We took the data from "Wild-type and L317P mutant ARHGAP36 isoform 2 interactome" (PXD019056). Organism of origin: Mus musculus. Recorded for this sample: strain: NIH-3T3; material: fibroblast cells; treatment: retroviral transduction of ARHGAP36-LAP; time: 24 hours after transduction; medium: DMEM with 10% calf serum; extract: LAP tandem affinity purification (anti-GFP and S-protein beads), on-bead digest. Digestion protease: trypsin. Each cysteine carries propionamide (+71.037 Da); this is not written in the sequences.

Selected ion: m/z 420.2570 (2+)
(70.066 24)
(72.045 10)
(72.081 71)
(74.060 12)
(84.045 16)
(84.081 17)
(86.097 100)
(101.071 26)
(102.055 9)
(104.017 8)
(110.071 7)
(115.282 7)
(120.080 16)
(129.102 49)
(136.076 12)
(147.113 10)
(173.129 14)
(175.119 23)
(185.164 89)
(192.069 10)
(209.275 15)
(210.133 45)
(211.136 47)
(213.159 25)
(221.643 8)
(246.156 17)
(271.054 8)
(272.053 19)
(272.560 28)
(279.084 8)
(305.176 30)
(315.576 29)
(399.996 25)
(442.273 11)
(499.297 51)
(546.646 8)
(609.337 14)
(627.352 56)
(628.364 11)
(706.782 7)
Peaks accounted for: y1 (175.119) | y2 (246.156) | y4 (442.273) | y4++ (221.643) | y5 (499.297) | y6 (627.352) | b2 (213.159) | a2 (185.164) | immonium P (70.066) | immonium V (72.081) | immonium Q-NH3 (84.045) | immonium L/I (86.097) | immonium Q (101.071)
Top hit: VIQGPVAR
Confidence: 98%
Elemental formula: C37H66N12O10; Error: -3.6 ppm; Cleavages seen: 5 of 7; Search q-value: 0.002; Source protein: Zinc finger protein 57 (Zfp57, Q8C6P8); Residues: 230-237; Order taken from the database: V1-I2, P5-V6